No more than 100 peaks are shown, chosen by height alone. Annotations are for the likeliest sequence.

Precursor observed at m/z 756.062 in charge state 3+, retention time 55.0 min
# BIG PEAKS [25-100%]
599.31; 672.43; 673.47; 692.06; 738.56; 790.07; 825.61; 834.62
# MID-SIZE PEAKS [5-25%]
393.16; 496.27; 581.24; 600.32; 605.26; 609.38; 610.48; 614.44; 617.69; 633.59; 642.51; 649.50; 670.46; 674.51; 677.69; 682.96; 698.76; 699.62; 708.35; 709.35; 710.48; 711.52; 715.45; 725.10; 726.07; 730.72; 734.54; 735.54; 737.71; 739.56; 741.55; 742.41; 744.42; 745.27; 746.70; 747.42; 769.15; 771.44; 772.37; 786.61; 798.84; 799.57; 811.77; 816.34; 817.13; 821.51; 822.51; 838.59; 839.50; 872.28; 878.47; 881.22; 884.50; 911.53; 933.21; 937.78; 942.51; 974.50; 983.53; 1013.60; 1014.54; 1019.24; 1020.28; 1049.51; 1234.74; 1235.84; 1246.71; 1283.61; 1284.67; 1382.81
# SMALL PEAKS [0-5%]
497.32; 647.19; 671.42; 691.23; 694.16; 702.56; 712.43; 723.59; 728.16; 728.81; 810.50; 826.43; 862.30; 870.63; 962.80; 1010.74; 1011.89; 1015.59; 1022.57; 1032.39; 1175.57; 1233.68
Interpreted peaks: 599.31 [y7], 670.46 [y8 +A], 771.44 [y9 +T], 884.50 [y10 +I], 983.53 [y11 +V], 715.45 [y15++], 816.34 [y17++ +TT], 881.22 [y18++ +E], 937.78 [y19++ +I], 1019.24 [y20++ +Y], 393.16 [b3 +NDY], 974.50 [b8], 1283.61 [b11 +PLV], 642.51 [b11++], 1382.81 [b12 +V], 692.06 [b12++], 798.84 [b14++ +IT], 834.62 [b15++ +A], 911.53 [b17++ +PG], 682.96 [b12-H2O++], 790.07 [b14-H2O++], 825.61 [b15-H2O++], 600.32 [y7 isotope], 671.42 [y8 isotope], 772.37 [y9 isotope]
What it could be: {"NDYIETTHPLVVITAPGPGSGK": 0.99}
Modified residues: none | Molecular formula: C101H160N26O33 | Calculated monoisotopic mass: 2265.1641 Da | Protein match: Uncharacterized protein, UPF0371 family (SAMN02745229_00002, A0A1M5PIV7) | Protein positions: 162-183 | Organism: Butyrivibrio fibrisolvens | Stretches of unproven order: N1-D2, P9-V11, P16-G17, P18-K22

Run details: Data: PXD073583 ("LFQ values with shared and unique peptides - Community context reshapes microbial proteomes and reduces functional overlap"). Protein digestion was performed with trypsin. Fragmentation mode: CID. Fragment m/z values are accurate only to about 0.5.